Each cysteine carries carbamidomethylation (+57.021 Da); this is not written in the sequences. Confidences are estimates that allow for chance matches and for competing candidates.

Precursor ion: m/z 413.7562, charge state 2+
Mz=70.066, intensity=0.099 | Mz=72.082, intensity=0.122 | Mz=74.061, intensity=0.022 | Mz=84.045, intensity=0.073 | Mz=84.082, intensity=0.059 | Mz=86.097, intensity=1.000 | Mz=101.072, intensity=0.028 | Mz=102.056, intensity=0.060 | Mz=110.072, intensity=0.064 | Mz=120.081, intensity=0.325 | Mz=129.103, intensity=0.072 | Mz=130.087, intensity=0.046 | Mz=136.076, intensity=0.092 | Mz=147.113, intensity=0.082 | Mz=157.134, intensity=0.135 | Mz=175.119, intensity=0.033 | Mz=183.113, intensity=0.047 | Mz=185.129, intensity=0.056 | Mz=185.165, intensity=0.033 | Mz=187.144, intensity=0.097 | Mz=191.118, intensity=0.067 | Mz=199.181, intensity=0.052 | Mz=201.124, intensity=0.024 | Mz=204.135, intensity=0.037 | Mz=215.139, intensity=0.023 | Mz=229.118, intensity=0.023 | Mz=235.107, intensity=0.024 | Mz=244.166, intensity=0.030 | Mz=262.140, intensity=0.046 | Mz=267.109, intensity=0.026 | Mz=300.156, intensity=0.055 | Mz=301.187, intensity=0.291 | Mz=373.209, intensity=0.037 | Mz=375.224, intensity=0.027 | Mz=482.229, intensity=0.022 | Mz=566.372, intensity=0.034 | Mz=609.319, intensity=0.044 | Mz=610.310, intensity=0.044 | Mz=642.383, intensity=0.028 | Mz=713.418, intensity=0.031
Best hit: LADLLPGK - 99%
Bond coverage: 6 of 7
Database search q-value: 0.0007
Order not fixed by the main ion series: none
Ions assigned: [(70.066, "imm. P"), (84.082, "imm. K-NH3"), (86.097, "imm. L/I"), (129.103, "y1-H2O"), (130.087, "y1-NH3"), (147.113, "y1"), (157.134, "a2"), (185.129, "b2"), (201.124, "int. DL-CO"), (204.135, "y2"), (229.118, "int. DL"), (300.156, "b3"), (301.187, "y3"), (642.383, "y6"), (713.418, "y7")]

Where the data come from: Digestion enzyme: trypsin. Fragmentation method: HCD.